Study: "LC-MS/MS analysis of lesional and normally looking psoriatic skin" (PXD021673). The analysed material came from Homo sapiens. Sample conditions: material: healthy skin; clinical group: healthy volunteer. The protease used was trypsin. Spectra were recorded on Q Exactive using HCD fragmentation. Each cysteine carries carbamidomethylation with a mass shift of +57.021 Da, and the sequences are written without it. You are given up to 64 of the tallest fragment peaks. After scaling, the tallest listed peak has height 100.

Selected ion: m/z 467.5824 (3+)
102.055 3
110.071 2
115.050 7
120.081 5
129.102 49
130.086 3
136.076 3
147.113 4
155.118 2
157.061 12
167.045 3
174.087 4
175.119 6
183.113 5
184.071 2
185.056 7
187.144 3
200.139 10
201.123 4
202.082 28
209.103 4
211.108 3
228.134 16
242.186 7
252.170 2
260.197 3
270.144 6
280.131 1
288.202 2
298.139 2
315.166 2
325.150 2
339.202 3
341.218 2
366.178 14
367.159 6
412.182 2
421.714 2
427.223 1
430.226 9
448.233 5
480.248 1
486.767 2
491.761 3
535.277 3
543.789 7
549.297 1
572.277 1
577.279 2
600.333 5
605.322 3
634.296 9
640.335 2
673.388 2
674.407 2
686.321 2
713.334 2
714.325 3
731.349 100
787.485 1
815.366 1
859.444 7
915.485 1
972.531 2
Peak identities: 102.055 [imm(E)] | 174.087 [a2] | 175.119 [y1] | 184.071 [b2-H2O] | 185.056 [b2-NH3] | 200.139 [NL-CO internal] | 202.082 [b2] | 228.134 [NL internal] | 242.186 [LK internal] | 288.202 [y2] | 298.139 [b3-NH3] | 315.166 [b3] | 341.218 [LNL internal] | 366.178 [y6(2+)] | 412.182 [b4-NH3] | 421.714 [y7-NH3(2+)] | 430.226 [y7(2+)] | 448.233 [y3] | 486.767 [y8(2+)] | 535.277 [y9-NH3(2+)] | 543.789 [y9(2+)] | 577.279 [y4] | 600.333 [y10(2+)] | 634.296 [y5] | 713.334 [y6-H2O] | 714.325 [y6-NH3] | 731.349 [y6] | 859.444 [y7] | 972.531 [y8]
Ranking:
  SNLNLKPGECLR | 0.99
Elemental formula: C58H101N19O19S | Error: +0.8 ppm | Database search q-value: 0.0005 | Peptide ends: one end was not made by the enzyme | Order not fixed by the main ion series: S1-N2